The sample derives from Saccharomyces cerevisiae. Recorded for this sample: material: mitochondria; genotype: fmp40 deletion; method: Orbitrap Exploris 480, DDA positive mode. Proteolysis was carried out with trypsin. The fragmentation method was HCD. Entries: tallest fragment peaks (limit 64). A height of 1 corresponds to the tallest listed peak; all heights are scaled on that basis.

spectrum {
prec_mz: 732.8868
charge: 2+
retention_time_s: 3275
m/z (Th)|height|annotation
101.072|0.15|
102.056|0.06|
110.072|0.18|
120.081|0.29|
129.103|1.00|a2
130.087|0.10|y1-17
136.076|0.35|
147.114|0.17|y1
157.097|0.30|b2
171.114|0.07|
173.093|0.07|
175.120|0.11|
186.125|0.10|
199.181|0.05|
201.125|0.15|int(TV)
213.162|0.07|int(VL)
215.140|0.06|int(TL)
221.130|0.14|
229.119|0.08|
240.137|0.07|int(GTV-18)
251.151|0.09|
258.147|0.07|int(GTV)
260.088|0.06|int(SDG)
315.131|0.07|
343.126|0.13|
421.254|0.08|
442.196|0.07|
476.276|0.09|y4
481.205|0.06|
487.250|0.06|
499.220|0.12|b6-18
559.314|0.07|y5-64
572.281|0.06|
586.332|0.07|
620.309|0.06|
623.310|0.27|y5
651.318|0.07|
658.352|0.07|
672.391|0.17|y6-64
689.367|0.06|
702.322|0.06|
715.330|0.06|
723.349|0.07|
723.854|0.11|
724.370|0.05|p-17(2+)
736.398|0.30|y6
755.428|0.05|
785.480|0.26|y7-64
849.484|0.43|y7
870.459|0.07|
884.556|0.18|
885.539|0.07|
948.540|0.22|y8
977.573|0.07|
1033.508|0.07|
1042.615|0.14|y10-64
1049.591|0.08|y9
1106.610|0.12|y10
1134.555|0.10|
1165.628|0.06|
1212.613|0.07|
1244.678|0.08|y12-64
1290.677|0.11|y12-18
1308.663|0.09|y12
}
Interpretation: GVSDGTVLIM(+15.99)DTLK, almost certain
PTMs: oxidation on M10
Chemical formula: C62H109N15O23S
Error: +3.3 ppm
Bonds covered: 9 of 13
Protein's organism: Saccharomyces cerevisiae
Observed mass: 1463.759 Da
Stretches of unproven order: G1-V2, S3-D4, D11-L13